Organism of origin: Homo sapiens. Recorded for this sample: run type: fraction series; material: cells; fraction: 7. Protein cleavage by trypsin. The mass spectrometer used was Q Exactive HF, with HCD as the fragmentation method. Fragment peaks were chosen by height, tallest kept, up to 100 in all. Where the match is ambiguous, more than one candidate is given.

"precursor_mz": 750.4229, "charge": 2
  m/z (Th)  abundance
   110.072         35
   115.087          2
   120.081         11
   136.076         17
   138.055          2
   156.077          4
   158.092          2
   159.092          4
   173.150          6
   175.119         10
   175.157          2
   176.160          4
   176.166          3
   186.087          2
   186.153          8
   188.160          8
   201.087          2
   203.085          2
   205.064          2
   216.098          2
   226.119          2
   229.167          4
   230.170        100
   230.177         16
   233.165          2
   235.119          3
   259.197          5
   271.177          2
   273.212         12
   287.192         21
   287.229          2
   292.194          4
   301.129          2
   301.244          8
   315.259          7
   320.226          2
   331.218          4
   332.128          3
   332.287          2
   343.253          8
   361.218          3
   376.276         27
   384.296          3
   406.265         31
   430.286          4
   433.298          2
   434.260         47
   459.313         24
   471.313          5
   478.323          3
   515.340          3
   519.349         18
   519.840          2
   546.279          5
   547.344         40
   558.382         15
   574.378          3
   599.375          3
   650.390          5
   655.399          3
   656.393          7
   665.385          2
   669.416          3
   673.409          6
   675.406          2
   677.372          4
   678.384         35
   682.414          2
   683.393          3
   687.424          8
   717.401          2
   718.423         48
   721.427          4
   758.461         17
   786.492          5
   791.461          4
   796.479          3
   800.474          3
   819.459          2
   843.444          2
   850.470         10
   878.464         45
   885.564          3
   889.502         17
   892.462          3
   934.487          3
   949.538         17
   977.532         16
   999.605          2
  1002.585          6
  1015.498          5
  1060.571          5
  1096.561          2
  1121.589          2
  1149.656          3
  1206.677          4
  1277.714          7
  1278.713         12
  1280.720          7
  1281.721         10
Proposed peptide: [TMT6plex]-GFIMAEVM[Oxidation]K[TMT6plex]
Match probability: 99%
Modified residues: a TMT 6/10/11-plex tag on the N-terminus, oxidation on M8 and a TMT 6/10/11-plex tag on K9
Chemical formula: C62[13C]8H116N12[15N]2O17S2
Monoisotopic mass: 1498.8293 Da
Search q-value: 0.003
Source protein: Obg-like ATPase 1 (OLA1, Q9NTK5)
Position in protein: 341-349
Precursor neutral mass: 1498.831 Da
Ions assigned:
* 120.081 = imm F
* 230.170 = whole tag
* 259.197 = a1
* 287.192 = b1
* 332.128 = MAE internal
* 376.276 = y1
* 406.265 = a2
* 434.260 = b2
* 459.313 = y2-CH4SO
* 519.349 = a3
* 547.344 = b3
* 558.382 = y3-CH4SO
* 650.390 = a4
* 678.384 = b4
* 687.424 = y4-CH4SO
* 718.423 = p-CH4SO 2+
* 758.461 = y5-CH4SO
* 850.470 = a6
* 878.464 = b6
* 889.502 = y6-CH4SO
* 949.538 = a7
* 977.532 = b7
* 1002.585 = y7-CH4SO
* 1060.571 = b8-CH4SO
* 1149.656 = y8-CH4SO